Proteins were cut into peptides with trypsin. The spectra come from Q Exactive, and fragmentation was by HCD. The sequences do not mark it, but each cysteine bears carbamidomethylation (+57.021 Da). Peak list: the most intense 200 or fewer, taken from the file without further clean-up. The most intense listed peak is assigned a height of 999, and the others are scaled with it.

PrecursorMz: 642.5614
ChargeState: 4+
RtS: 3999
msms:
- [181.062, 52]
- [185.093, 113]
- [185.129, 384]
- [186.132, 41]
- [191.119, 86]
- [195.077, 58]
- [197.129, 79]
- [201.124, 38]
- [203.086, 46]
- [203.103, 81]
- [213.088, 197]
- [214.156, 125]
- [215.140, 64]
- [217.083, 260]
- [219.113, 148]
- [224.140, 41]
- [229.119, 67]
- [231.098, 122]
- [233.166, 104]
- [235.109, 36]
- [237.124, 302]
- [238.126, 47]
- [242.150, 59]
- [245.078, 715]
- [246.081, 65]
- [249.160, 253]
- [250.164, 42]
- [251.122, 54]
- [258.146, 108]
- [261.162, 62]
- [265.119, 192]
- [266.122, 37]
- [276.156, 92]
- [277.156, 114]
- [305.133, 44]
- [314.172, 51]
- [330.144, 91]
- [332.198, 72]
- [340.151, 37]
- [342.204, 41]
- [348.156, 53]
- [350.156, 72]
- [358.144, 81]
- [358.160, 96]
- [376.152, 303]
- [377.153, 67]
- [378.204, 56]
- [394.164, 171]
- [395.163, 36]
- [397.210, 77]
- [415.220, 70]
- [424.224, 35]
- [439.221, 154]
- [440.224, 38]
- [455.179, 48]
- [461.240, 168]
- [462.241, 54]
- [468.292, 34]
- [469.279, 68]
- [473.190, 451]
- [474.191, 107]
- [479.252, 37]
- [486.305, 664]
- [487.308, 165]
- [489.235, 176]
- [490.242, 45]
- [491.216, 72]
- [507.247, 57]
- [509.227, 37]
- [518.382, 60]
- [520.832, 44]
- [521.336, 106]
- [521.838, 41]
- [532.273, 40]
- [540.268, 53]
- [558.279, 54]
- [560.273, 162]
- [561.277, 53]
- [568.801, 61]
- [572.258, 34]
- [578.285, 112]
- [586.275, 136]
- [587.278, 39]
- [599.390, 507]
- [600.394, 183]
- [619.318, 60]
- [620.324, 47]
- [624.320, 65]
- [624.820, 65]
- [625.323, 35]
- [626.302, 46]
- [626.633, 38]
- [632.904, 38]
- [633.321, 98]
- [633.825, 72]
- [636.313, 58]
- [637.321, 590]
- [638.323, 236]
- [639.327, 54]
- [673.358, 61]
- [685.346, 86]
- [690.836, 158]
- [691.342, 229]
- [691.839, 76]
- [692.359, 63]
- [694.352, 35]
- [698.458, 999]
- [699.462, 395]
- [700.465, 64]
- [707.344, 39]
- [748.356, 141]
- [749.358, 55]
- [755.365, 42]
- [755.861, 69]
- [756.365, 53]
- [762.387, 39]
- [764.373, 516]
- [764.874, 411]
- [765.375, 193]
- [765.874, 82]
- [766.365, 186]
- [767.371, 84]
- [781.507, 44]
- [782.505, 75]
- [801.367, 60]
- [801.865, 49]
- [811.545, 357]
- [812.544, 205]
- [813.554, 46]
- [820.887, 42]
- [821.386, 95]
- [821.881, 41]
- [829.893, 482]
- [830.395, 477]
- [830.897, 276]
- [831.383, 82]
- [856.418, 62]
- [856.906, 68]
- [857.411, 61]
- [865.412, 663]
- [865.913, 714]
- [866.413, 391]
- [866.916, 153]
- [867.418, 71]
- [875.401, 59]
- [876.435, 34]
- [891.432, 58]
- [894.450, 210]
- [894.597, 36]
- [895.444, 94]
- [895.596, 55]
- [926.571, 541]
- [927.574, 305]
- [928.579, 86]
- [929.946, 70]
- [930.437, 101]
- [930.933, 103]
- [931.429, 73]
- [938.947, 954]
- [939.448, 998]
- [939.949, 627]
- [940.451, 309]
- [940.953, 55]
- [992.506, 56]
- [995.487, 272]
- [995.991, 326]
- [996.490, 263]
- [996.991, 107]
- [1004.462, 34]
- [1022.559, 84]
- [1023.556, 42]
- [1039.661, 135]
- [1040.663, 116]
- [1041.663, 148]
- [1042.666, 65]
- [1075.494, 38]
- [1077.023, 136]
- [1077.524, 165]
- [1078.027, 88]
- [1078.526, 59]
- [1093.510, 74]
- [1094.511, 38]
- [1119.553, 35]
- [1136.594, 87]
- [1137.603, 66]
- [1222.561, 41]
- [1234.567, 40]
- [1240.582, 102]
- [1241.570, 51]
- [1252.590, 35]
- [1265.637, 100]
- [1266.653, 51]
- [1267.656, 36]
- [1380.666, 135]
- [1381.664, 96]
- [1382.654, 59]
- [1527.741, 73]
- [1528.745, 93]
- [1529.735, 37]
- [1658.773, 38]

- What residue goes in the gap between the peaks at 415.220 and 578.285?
  The two peaks differ by 163.065; this matches tyrosine (Y), residue mass 163.063.

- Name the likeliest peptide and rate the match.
  - AIETYIFAMFDENKKEPTYEK (prob. 0.90)

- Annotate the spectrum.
  b2	185.129
b2 isotope	186.132
FA-CO internal	191.119
AM internal	203.086
ET-CO internal	203.103
ET-H2O internal	213.088
FA internal	219.113
ET internal	231.098
IF-CO internal	233.166
TY-CO internal	237.124
TY-CO internal isotope	238.126
YI-CO internal	249.160
YI-CO internal isotope	250.164
y2-H2O	258.146
IF internal	261.162
TY internal	265.119
TY internal isotope	266.122
y2	276.156
YI internal	277.156
b3	314.172
IFA internal	332.198
FAM internal	350.156
ETY-H2O internal	376.152
ETY-H2O internal isotope	377.153
TYI internal	378.204
ETY internal	394.164
b4-H2O	397.210
b4	415.220
YIF internal	424.224
y3	439.221
y3 isotope	440.224
EPTY internal	491.216
IETY internal	507.247
y4	540.268
b5-H2O	560.273
b5-H2O isotope	561.277
y9++	568.801
b5	578.285
y5-H2O	619.318
y5-H2O isotope	620.324
y10-H2O++	624.320
y10-H2O++ isotope	624.820
y10-H2O++ 2nd isotope	625.323
y15+++	626.302
y15+++ isotope	626.633
y10++	633.321
y10++ isotope	633.825
y5	637.321
y5 isotope	638.323
y5 2nd isotope	639.327
b6-H2O	673.358
y11++	690.836
y11++ isotope	691.342
y11++ 2nd isotope	691.839
y6-H2O	748.356
y6-H2O isotope	749.358
y12-H2O++	755.365
y12-NH3++	755.861
y12-NH3++ isotope	756.365
y12++	764.373
y12++ isotope	764.874
y12++ 2nd isotope	765.375
y12++ 3rd isotope	765.874
y6	766.365
y6 isotope	767.371
y13-H2O++	820.887
y13-NH3++	821.386
y13-NH3++ isotope	821.881
y13++	829.893
y13++ isotope	830.395
y13++ 2nd isotope	830.897
precursor+++	856.418
y14-NH3++	856.906
y14-NH3++ isotope	857.411
y14++	865.412
y14++ isotope	865.913
y14++ 2nd isotope	866.413
y14++ 3rd isotope	866.916
y7	894.450
y15-H2O++	929.946
y15-NH3++	930.437
y15-NH3++ isotope	930.933
y15-NH3++ 2nd isotope	931.429
y15++	938.947
y15++ isotope	939.448
y15++ 2nd isotope	939.949
y15++ 3rd isotope	940.451
y16++	995.487
y16++ isotope	995.991
y16++ 2nd isotope	996.490
y16++ 3rd isotope	996.991
y8	1022.559
y8 isotope	1023.556
y17++	1077.023
y17++ isotope	1077.524
y17++ 2nd isotope	1078.027
y17++ 3rd isotope	1078.526
y9	1136.594
y9 isotope	1137.603
y10	1265.637
y11	1380.666
y11 isotope	1381.664
y12	1527.741
y12 isotope	1528.745
y13	1658.773
Probable second peptide in the scan: DELDIVIPTIR, 2+, precursor 642.36. Ions: b2 245.078, b3 358.160, b4 473.190, y4 486.305, b5 586.275, y5 599.390, b6 685.346, y6 698.458, y7 811.545, y8 926.571, y9 1039.661